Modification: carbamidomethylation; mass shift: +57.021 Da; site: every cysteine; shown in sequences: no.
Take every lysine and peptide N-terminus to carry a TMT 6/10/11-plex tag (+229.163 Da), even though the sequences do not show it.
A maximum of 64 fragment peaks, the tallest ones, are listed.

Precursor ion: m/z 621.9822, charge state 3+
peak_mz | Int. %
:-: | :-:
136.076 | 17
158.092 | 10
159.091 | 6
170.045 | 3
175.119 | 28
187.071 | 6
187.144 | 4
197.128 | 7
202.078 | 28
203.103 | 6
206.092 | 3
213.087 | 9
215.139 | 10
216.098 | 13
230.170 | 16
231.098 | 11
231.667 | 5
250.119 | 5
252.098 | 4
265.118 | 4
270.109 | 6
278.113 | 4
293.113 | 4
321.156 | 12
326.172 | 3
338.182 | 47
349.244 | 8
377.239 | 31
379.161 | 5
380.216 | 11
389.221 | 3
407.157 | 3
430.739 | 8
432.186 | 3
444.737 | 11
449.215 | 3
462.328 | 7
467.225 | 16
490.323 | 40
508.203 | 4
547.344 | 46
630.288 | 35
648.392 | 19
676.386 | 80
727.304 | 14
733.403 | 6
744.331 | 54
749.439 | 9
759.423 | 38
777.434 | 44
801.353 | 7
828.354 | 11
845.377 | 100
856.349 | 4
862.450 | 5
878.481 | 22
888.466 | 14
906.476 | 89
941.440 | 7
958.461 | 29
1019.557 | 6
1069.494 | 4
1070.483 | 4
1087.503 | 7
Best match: FIGETEITNYEYR
Estimated confidence: confident, 99%
Alternative assignments: n/a
Calculated monoisotopic mass: 1862.9253 Da
Explained intensity: 89%
Cleavages seen: 12 of 12
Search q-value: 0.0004
Neutral mass: 1862.925 Da
Order taken from the database: none
Peaks accounted for: imm(Y) 136.08; y1-NH3 158.09; y1 175.12; int. GE 187.07; int. IT-CO 187.14; int. IT-H2O 197.13; int. ET-CO 203.10; int. ET-H2O 213.09; int. IT 215.14; int. TN 216.10; tag ion 230.17; int. ET 231.10; int. NY-CO 250.12; int. YE-CO 265.12; int. NY 278.11; int. YE 293.11; y2-NH3 321.16; y2 338.18; a1 349.24; b1 377.24; int. TNY 379.16; int. NYE 407.16; y3-H2O 449.22; a2 462.33; y3 467.23; b2 490.32; int. TNYE 508.20; b3 547.34; y4 630.29; a4 648.39; b4 676.39; y5-NH3 727.30; y5 744.33; a5 749.44; b5-H2O 759.42; b5 777.43; y6-NH3 828.35; y6 845.38; a6 878.48; b6-H2O 888.47; b6 906.48; y7-NH3 941.44; y7 958.46; b7 1019.56; y8-H2O 1069.49; y8-NH3 1070.48; y8 1087.50

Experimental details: This sample is of Chryseobacterium sp. P567 origin. Experimental condition: strain: WX1; material: cells; time: 24 h; medium: doxycycline degradation medium. The protein sample was treated with trypsin for digestion. Acquisition: HCD on Orbitrap Exploris 480.